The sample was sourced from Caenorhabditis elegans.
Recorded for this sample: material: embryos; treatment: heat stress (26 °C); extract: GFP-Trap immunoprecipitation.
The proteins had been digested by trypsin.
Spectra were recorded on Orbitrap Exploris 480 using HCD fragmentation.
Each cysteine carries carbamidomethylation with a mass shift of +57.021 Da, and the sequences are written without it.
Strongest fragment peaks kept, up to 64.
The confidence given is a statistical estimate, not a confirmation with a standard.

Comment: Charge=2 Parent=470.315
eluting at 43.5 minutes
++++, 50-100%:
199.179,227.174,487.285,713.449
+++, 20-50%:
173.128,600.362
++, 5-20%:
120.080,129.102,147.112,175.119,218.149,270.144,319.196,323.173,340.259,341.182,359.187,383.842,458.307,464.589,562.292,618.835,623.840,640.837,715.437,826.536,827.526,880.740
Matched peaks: 147.112 [y1] | 218.149 [y2] | 319.196 [y3] | 487.285 [y5] | 713.449 [y7] | 826.536 [y8] | 227.174 [b2] | 340.259 [b3] | 129.102 [y1-H2O] | 199.179 [a2] | 270.144 [int. PAT] | 341.182 [int. PATA]
Plausible peptides:
1. LLLLPATAK - 99%
Molecular formula: C45H82N10O11; Theoretical neutral mass: 938.6165 Da; Explained intensity: 74%; Source protein: HAT C-terminal dimerisation domain-containing protein (C53D6.6, Q18809); Species: Caenorhabditis elegans